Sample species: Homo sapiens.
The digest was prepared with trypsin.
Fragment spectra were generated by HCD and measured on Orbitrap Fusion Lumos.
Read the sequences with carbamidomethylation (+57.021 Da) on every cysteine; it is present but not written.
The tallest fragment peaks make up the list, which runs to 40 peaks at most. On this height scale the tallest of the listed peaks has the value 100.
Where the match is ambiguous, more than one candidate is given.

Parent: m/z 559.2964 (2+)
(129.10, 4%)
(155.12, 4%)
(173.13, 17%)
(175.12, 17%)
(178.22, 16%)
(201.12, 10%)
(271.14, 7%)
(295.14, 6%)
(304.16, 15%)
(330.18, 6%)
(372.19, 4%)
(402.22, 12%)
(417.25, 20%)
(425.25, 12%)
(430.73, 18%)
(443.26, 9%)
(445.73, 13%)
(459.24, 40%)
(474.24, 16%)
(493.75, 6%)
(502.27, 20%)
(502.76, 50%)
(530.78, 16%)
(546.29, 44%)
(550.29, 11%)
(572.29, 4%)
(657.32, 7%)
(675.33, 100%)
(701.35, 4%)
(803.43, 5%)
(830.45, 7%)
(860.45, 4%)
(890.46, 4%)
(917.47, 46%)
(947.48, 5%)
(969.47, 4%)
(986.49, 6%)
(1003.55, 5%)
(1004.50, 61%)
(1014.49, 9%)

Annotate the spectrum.
175.12: y1 | 304.16: y2 | 417.25: y3 | 546.29: y4 | 675.33: y5 | 917.47: y6 | 459.24: y6^2+ | 1004.50: y7 | 502.76: y7^2+ | 201.12: b2 | 443.26: b3 | 701.35: b5 | 657.32: y5-H2O | 986.49: y7-H2O | 425.25: b3-H2O | 173.13: a2 | 550.29: precursor-H2O^2+ | 330.18: int. SK(+114.04) | 372.19: int. K(+114.04)E

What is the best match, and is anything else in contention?
LSK(+114.04)EEIER
Estimated confidence: very strong

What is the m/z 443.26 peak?
m/z 443.26, ion b3, the first 3 residues (LSK), charge 1+.